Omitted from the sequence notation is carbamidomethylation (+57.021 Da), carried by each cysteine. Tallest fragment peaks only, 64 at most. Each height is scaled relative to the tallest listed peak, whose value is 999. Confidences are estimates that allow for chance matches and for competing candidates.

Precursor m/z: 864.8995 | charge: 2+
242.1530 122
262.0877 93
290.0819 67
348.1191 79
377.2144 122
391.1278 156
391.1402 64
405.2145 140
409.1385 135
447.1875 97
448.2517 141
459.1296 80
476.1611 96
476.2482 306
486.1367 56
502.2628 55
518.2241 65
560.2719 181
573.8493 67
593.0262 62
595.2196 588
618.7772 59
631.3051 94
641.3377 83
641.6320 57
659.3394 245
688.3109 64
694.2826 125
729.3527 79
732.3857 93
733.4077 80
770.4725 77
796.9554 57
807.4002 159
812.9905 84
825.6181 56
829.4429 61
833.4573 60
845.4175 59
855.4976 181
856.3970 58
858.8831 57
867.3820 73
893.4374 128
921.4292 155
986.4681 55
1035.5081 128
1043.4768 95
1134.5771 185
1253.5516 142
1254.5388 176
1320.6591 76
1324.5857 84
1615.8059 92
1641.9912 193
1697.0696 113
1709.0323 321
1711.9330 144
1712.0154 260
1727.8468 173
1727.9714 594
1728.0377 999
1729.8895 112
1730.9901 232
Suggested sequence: GLAYAPYADLVWCET, probability 99%
Mods: only the fixed ones | Formula: C80H113N17O24S | Share of listed intensity explained: 36% | Cleavages seen: 7 of 14 | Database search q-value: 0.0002 | Protein's organism: Escherichia coli | Measured neutral mass: 1727.784 Da
Labelled peaks: 409.1385 = y3 +CET, 595.2196 = y4 +W, 694.2826 = y5 +V, 1253.5516 = y10, 1324.5857 = y11 +A, 242.1530 = b3 +GLA, 405.2145 = b4 +Y, 476.2482 = b5 +A, 807.4002 = b8 +PYA, 1035.5081 = b10 +DL, 1134.5771 = b11 +V, 1320.6591 = b12 +W, 391.1278 = y3-H2O, 377.2144 = a4, 448.2517 = a5, 856.3970 = parent-NH3++, 447.1875 = int(PYAD), 476.1611 = int(WCE), 560.2719 = int(PYADL), 659.3394 = int(PYADLV)

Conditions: Species listed for the study: Saccharomyces cerevisiae and Escherichia coli str. K-12 substr. W3110. Ball-mill lysis, acetone or methanol/chloroform protein extraction, click-chemistry biotin tagging, enrichment on amino acid-blocked streptavidin beads with DTT elution, FASP tryptic digestion; nanoLC timsTOF Pro in PASEF mode. Conditions of this sample: extract: newly synthesised protein eluate (amino acid-blocked streptavidin beads). The peptides come from proteins digested with trypsin. Source instrument: Bruker Daltonics timsTOF series.